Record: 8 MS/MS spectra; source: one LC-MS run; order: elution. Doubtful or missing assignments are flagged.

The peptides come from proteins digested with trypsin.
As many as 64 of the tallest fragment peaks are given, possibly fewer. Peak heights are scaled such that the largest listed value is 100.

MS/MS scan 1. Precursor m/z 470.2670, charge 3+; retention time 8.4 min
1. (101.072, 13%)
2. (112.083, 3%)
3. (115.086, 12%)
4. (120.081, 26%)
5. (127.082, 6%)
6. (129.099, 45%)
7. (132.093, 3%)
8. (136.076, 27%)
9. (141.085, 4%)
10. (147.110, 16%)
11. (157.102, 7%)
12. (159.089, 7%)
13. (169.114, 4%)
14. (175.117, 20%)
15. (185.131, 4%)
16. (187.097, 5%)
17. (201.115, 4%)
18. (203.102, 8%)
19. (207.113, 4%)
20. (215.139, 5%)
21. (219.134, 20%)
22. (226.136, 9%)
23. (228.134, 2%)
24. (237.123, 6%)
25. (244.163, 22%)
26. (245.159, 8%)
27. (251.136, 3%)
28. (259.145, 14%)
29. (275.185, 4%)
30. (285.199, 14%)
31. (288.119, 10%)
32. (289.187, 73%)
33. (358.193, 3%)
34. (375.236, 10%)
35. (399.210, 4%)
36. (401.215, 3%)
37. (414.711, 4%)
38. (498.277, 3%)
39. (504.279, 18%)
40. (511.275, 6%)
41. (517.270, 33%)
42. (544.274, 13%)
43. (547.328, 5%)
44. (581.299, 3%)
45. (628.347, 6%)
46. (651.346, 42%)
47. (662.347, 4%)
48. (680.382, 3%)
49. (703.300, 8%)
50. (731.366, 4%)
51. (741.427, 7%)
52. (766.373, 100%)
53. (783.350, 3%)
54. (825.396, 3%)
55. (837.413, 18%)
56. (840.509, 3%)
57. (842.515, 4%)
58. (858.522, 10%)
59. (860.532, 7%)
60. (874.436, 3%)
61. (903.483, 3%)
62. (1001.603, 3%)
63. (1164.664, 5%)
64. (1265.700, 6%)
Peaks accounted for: 120.081 [immonium F], 175.117 [y1], 201.115 [b3++], 375.236 [y3], 504.279 [y4], 628.347 [b5], 651.346 [y5]
Ranking:
#1 RFPNLKFESIR selected as M+2, probability 70%
#2 RFPN(+0.98)LKFESIR selected as M+1, probability 15%
A deamidated peptide is hard to tell from a heavier isotope of the unmodified one.

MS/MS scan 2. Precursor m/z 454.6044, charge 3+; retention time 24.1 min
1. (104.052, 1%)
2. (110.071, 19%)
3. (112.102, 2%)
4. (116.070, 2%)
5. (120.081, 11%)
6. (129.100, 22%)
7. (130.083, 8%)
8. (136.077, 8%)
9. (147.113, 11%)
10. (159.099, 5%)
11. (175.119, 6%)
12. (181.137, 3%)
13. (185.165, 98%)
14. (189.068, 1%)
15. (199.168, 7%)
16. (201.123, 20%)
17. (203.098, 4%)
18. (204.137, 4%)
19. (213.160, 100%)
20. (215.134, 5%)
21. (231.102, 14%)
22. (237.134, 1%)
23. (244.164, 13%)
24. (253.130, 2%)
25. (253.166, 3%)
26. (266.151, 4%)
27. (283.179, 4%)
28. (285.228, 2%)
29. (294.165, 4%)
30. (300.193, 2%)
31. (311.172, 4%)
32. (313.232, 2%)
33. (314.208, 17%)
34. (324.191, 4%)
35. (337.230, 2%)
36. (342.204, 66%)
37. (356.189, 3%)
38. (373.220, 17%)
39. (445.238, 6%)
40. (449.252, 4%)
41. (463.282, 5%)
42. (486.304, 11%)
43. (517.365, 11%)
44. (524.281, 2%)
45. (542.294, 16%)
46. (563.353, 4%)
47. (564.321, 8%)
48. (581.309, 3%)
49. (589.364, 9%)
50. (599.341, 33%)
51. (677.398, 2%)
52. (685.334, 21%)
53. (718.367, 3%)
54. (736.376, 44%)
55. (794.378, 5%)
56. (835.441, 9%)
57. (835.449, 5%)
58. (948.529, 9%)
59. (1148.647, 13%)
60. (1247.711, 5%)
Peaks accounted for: 110.071 [immonium H], 147.113 [y1], 185.165 [a2], 201.123 [int SL], 204.137 [y2], 213.160 [b2], 237.134 [int VH], 300.193 [b3], 314.208 [int SLL], 445.238 [y5], 524.281 [y6-H2O], 542.294 [y6], 581.309 [y7-H2O], 718.367 [y8-H2O], 736.376 [y8], 835.441 [y9], 948.529 [y10], 1148.647 [y12], 1247.711 [y13]
Ranking:
#1 LVSLLVHGPPGSGK selected as M+1, probability 99%
Modifications: none; Elemental formula: C62H105N17O17; Share of listed intensity explained: 52%; Bond coverage: 10 of 13

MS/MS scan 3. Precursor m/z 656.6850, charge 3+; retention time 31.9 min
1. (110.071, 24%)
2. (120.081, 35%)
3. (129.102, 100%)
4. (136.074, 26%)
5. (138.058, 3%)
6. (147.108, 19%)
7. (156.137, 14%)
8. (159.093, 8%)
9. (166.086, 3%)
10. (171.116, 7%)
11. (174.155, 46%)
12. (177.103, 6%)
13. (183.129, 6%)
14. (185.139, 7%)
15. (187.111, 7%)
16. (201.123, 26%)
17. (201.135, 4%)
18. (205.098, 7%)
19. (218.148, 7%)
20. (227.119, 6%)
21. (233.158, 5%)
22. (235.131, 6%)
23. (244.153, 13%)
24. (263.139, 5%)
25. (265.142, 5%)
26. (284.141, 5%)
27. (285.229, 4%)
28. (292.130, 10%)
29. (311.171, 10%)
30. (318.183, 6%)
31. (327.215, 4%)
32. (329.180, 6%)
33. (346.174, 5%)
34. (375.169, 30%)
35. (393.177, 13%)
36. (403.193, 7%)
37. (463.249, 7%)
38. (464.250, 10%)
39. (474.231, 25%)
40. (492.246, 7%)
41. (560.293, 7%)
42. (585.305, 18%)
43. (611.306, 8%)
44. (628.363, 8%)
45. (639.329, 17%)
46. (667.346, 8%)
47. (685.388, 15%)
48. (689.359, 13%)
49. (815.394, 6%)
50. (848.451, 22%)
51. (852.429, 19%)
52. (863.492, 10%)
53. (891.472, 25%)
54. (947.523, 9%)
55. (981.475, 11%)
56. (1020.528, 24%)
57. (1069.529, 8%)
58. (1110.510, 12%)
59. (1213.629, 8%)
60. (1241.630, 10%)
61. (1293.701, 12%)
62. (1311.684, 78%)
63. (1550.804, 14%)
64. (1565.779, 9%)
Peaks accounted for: 110.071 [immonium H], 120.081 [immonium F], 129.102 [y1-H2O], 136.074 [immonium Y], 177.103 [a2], 201.123 [y2-NH3], 205.098 [b2], 218.148 [y2], 318.183 [b3], 560.293 [b10++], 628.363 [y6], 685.388 [y7], 848.451 [y8], 863.492 [a8], 891.472 [b8], 947.523 [y9], 1020.528 [b9], 1213.629 [y11], 1550.804 [y14], 1565.779 [b14]
Ranking:
#1 FGIVHSLHEVYGPEIAAK selected as M+1, probability 99%
Modifications: none; Elemental formula: C92H139N23O25; Share of listed intensity explained: 42%; Bond coverage: 11 of 17

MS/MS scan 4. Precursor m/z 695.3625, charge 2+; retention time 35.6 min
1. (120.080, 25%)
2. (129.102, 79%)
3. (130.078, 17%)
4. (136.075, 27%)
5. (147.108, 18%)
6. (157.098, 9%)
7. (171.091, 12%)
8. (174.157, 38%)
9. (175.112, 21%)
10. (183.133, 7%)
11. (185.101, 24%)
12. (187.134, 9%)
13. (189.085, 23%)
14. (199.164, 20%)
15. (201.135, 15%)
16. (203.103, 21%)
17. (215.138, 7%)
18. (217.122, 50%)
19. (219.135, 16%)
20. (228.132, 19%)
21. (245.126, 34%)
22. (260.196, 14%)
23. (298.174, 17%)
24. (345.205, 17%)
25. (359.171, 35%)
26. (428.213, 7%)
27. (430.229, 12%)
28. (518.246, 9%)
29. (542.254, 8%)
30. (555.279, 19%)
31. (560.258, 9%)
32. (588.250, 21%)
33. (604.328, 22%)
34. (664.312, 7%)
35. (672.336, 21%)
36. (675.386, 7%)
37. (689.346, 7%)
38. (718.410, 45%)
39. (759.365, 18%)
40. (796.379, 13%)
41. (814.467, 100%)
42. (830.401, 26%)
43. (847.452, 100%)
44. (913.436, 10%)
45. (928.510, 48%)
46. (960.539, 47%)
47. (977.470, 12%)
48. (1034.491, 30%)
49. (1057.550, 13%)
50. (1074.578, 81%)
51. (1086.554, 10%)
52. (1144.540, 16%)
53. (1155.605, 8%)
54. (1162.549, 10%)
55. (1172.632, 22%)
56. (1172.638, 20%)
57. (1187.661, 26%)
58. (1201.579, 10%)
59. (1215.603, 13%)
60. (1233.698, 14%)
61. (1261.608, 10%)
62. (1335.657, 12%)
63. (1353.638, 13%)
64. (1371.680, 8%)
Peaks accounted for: 120.080 [immonium F], 129.102 [y1-H2O], 189.085 [a2], 260.196 [y2], 604.328 [y5], 814.467 [y7], 928.510 [y8], 1155.605 [y10-NH3], 1172.632 [y10]
Ranking:
#1 SEPFNPITQDIK selected as M+1, probability 80%
#2 none of these, probability 20%

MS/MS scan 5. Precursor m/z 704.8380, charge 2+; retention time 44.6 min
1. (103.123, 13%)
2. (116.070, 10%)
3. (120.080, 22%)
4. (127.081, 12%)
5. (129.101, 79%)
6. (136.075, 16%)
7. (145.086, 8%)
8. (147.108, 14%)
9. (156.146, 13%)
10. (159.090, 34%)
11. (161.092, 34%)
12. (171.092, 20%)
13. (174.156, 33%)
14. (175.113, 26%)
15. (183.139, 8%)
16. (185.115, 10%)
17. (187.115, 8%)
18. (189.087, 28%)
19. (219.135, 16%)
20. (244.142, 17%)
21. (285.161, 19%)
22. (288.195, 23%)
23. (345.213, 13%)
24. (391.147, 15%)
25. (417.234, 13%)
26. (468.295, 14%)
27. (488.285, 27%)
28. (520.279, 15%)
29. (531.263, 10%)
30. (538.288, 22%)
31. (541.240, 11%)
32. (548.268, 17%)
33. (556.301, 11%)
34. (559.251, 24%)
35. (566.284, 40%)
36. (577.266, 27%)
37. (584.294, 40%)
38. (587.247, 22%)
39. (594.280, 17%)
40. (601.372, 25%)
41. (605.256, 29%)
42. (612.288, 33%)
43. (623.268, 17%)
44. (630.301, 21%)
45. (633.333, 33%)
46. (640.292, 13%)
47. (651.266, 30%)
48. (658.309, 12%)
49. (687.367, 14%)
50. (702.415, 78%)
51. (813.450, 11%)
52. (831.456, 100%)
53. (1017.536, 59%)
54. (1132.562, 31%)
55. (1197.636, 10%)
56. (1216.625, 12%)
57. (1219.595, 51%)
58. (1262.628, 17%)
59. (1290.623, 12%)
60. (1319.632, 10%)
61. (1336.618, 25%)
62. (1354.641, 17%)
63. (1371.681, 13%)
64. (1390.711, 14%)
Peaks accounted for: 159.090 [immonium W], 161.092 [a2], 189.087 [b2], 391.147 [b4], 488.285 [y4], 601.372 [y5], 702.415 [y6], 813.450 [y7-H2O], 831.456 [y7], 1017.536 [y8], 1132.562 [y9], 1219.595 [y10]
Ranking:
#1 TSSDWETLAEIR selected as M+1, probability 90%
Modifications: none; Elemental formula: C60H94N16O23; Share of listed intensity explained: 33%; Bond coverage: 7 of 11

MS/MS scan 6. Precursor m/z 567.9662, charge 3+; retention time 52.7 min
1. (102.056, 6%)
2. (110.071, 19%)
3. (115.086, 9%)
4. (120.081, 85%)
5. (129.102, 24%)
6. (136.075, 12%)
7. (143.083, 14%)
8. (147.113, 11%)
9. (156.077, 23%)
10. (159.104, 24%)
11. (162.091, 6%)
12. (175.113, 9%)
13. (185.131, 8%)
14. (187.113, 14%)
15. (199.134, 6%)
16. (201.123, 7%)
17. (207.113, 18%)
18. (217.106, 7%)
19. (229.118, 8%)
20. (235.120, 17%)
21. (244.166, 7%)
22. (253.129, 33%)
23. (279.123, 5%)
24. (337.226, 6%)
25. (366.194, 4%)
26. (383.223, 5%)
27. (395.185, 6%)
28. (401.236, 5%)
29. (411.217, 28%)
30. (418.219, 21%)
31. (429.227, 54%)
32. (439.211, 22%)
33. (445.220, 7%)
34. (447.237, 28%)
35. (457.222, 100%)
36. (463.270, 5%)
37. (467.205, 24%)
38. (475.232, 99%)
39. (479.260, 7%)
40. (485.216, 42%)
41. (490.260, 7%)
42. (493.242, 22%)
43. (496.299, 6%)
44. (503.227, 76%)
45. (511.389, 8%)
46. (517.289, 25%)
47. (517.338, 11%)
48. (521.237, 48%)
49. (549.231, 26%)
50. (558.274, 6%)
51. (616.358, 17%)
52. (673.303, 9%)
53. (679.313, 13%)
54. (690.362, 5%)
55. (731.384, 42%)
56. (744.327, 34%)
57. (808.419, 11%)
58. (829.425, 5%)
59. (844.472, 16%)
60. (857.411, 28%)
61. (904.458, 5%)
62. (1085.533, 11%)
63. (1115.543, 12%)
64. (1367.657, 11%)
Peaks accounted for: 110.071 [immonium H], 120.081 [immonium F], 229.118 [b4++], 366.194 [y6++], 418.219 [y3], 429.227 [a4], 439.211 [b4-H2O], 457.222 [b4], 517.289 [y4], 558.274 [b5], 616.358 [y5], 673.303 [b6], 731.384 [y6], 744.327 [b7], 829.425 [a8], 844.472 [y7], 857.411 [b8], 1085.533 [b10]
Ranking:
#1 ATFHTDAIIDVVGWR selected as M+1, probability 99%
Modifications: none; Elemental formula: C78H117N21O22; Share of listed intensity explained: 39%; Bond coverage: 9 of 14

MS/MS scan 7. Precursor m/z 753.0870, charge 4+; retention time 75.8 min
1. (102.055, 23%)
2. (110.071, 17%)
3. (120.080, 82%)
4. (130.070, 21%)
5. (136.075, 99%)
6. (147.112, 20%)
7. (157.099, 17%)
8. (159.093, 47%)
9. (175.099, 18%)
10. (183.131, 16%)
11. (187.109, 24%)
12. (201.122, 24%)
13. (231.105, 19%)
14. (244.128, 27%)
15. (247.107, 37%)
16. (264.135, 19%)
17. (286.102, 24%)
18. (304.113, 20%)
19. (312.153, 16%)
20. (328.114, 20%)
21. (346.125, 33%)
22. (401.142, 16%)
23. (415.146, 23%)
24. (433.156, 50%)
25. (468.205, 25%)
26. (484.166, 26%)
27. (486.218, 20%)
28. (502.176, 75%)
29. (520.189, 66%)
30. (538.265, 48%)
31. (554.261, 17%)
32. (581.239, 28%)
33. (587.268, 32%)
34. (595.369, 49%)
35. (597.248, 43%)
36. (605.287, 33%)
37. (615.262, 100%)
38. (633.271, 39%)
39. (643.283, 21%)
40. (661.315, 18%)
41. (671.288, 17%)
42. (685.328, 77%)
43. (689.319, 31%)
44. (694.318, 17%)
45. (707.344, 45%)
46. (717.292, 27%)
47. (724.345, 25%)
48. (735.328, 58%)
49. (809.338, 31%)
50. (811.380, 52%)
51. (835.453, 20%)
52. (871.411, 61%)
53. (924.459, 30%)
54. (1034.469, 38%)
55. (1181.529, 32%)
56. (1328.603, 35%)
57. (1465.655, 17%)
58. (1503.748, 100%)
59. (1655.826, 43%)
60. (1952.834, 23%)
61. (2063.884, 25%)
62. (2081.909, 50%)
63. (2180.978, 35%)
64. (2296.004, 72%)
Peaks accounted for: 102.055 [immonium E], 110.071 [immonium H], 120.080 [immonium F], 136.075 [immonium Y], 159.093 [immonium W], 264.135 [a2], 538.265 [y4], 581.239 [b5-H2O], 685.328 [y5], 694.318 [b6-H2O], 724.345 [y10-H2O++], 809.338 [b7-H2O], 871.411 [y6], 1034.469 [y7], 1181.529 [y8], 1328.603 [y9], 1465.655 [y10], 1952.834 [y14], 2063.884 [y15-H2O], 2081.909 [y15], 2180.978 [y16], 2296.004 [y17]
Ranking:
#1 QYSGYLDVEDEDKHFFYWFFESR selected as M+2, probability 99%
Modifications: none; Elemental formula: C143H183N31O42; Share of listed intensity explained: 39%; Bond coverage: 11 of 22

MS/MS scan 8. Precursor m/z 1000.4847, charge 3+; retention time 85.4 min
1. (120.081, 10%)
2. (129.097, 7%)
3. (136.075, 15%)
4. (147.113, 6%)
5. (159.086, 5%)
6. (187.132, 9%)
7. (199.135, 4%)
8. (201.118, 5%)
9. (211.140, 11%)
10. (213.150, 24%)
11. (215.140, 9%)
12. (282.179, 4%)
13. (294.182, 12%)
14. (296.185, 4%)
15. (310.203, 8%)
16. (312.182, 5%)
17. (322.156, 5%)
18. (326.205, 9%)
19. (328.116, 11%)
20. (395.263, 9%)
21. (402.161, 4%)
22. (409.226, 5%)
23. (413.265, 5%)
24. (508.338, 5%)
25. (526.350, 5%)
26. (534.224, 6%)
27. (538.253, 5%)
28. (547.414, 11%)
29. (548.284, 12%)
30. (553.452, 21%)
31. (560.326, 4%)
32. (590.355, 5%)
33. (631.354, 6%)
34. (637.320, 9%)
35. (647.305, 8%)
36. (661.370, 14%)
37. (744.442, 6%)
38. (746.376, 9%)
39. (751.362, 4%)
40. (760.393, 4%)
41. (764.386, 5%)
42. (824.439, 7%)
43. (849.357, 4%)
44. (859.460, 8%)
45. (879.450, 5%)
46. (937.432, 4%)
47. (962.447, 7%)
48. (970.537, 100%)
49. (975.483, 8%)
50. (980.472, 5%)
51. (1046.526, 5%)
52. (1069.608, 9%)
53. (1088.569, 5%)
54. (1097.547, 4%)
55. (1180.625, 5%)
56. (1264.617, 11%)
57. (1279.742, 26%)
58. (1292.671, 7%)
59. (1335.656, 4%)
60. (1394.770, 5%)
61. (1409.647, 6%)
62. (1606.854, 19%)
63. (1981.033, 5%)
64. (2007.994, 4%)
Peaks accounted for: 120.081 [immonium F], 136.075 [immonium Y], 147.113 [y1], 548.284 [y5], 661.370 [y6], 975.483 [y9], 1088.569 [y10], 1292.671 [y12]
Ranking:
#1 FDLLDDDPYVTGVQEGFLDQAIGWASK, probability 60%
#2 none of these, probability 40%